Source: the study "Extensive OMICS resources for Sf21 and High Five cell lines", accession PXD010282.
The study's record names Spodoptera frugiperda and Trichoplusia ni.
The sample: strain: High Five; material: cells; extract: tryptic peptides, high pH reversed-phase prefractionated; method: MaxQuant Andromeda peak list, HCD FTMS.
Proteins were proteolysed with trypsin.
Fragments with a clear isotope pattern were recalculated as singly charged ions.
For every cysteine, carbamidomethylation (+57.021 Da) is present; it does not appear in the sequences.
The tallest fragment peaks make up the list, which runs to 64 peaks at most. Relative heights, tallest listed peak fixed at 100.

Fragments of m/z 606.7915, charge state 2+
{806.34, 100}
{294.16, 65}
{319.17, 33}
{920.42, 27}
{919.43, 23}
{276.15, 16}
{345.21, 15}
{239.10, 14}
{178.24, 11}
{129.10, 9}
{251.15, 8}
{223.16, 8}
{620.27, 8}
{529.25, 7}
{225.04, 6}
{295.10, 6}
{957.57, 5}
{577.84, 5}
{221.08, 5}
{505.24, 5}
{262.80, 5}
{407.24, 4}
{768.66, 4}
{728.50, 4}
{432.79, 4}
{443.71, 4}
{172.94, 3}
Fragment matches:
mz,ion
319.17,y3
505.24,y5
620.27,y6
806.34,y7
919.43,y8
294.16,b3
407.24,b4
276.15,b3-H2O
129.10,a2
223.16,internal HI-CO
251.15,internal HI
Suggested sequence: GVHIWDAN(+0.98)GSR (0.98)
Mods: deamidation on N8
Mass error: +0.1 ppm
Matched intensity: 69%
Backbone bonds with an ion: 5 of 10
From protein: Thymidylate synthase (LOC113508501, A0A7E5X405)
Species: Trichoplusia ni
Precursor neutral mass: 1211.568 Da